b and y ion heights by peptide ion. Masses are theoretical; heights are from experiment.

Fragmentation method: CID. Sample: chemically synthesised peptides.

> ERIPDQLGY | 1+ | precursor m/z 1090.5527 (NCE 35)
399.235: 0.040 b3
611.315: 1.000 b5
692.325: 0.130 y6
739.373: 0.060 b6
805.409: 0.080 y7
852.457: 0.030 b7
909.479: 0.210 b8
961.510: 0.620 y8

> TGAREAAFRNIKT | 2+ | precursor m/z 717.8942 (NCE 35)
386.215: 0.030 b4
475.287: 0.020 y4
480.754: 0.040 b9 2+
515.257: 0.050 b5
537.776: 0.050 b10 2+
586.294: 0.030 b6
594.318: 0.030 b11 2+
603.341: 0.050 y10 2+
631.389: 0.090 y5
638.860: 0.020 y11 2+
657.331: 0.070 b7
658.365: 1.000 b12 2+
667.370: 0.200 y12 2+
778.457: 0.020 y6
804.400: 0.030 b8
849.494: 0.020 y7
920.531: 0.060 y8
960.501: 0.020 b9
1049.574: 0.040 y9

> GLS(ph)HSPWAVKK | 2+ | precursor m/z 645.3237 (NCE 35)
275.208: 0.170 y2
316.200: 0.030 y5 2+
330.131: 0.030 b6 2+
338.111: 0.040 b3
364.726: 0.010 y6 2+
374.276: 0.110 y3
408.242: 0.010 y7 2+
423.171: 0.020 b7 2+
445.313: 0.120 y4
458.689: 0.060 b8 2+
475.170: 0.060 b4
476.772: 1.000 y8 2+
560.271: 0.380 y9 2+
562.202: 0.130 b5
572.271: 0.160 b10 2+
616.813: 0.820 y10 2+
631.393: 0.150 y5
659.255: 0.020 b6
728.445: 0.390 y6
815.477: 0.280 y7
845.334: 0.080 b7
916.371: 0.080 b8
952.536: 0.140 y8
1015.440: 0.270 b9
1119.535: 0.010 y9
1143.535: 0.090 b10

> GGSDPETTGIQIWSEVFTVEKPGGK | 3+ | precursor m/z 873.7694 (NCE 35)
317.109: 0.030 b4
358.208: 0.030 y4
414.162: 0.015 b5
486.303: 0.030 y5
543.205: 0.045 b6
615.346: 0.015 y6
644.252: 0.045 b7
714.414: 0.015 y7
732.380: 0.015 y13 2+
745.300: 0.075 b8
788.922: 0.030 y14 2+
802.321: 0.015 b9
815.462: 0.030 y8
852.951: 0.105 y15 2+
909.493: 0.060 y16 2+
938.004: 0.388 y17 2+
962.531: 0.030 y9
988.528: 0.328 y18 2+
1039.052: 0.313 y19 2+
1103.573: 0.134 y20 2+
1152.099: 1.000 y21 2+
1156.548: 0.015 b12
1209.613: 0.045 y22 2+

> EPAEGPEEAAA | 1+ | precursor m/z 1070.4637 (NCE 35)
427.182: 0.380 b4
484.204: 0.240 b5
581.257: 0.030 b6
587.267: 0.180 y6
644.289: 0.250 y7
710.299: 0.080 b7
773.331: 0.300 y8
839.342: 0.300 b8
844.368: 0.210 y9
910.379: 0.740 b9
941.421: 0.030 y10
981.416: 1.000 b10

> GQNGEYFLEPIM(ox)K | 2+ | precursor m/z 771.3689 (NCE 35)
294.148: 0.050 y2
300.130: 0.010 b3
357.152: 0.010 b4
486.194: 0.060 b5
504.285: 1.000 y4
593.297: 0.060 y9 2+
633.328: 0.330 y5
649.258: 0.100 b6
678.829: 0.070 y11 2+
742.858: 0.100 y12 2+
746.412: 0.240 y6
796.326: 0.060 b7
893.480: 0.300 y7
909.410: 0.170 b8
1038.453: 0.560 b9
1056.543: 0.280 y8
1185.586: 0.120 y9
1242.608: 0.090 y10
1248.589: 0.030 b11
1356.650: 0.090 y11
1395.625: 0.080 b12

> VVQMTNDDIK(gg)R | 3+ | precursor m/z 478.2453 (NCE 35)
175.119: 0.020 y1
199.144: 0.220 b2
265.674: 0.020 y3 2+
323.188: 0.020 y4 2+
327.203: 0.100 b3
380.701: 0.030 y5 2+
417.257: 0.090 y2
437.723: 0.050 y6 2+
458.243: 0.030 b4
488.246: 0.070 y7 2+
530.341: 0.040 y3
553.767: 0.320 y8 2+
559.291: 0.010 b5
617.796: 1.000 y9 2+
645.368: 0.040 y4
667.330: 0.110 y10 2+
760.395: 0.020 y5
903.388: 0.020 b8
975.485: 0.020 y7

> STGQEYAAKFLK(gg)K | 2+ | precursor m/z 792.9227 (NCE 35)
374.167: 0.100 b4
389.251: 0.440 y2
424.771: 0.020 y6 2+
460.290: 0.030 y7 2+
502.335: 0.230 y3
503.210: 0.280 b5
541.821: 0.090 y8 2+
598.801: 0.020 b11 2+
606.343: 0.130 y9 2+
649.403: 0.820 y4
666.273: 0.080 b6
670.372: 0.150 y10 2+
698.883: 1.000 y11 2+
719.870: 0.430 b12 2+
737.310: 0.140 b7
749.407: 0.230 y12 2+
777.498: 0.650 y5
808.347: 0.120 b8
848.535: 0.690 y6
919.572: 0.760 y7
936.442: 0.290 b9
1082.636: 0.800 y8
1083.510: 0.410 b10
1196.595: 0.440 b11
1211.678: 0.370 y9
1339.737: 0.020 y10
1396.758: 0.050 y11
1438.733: 0.290 b12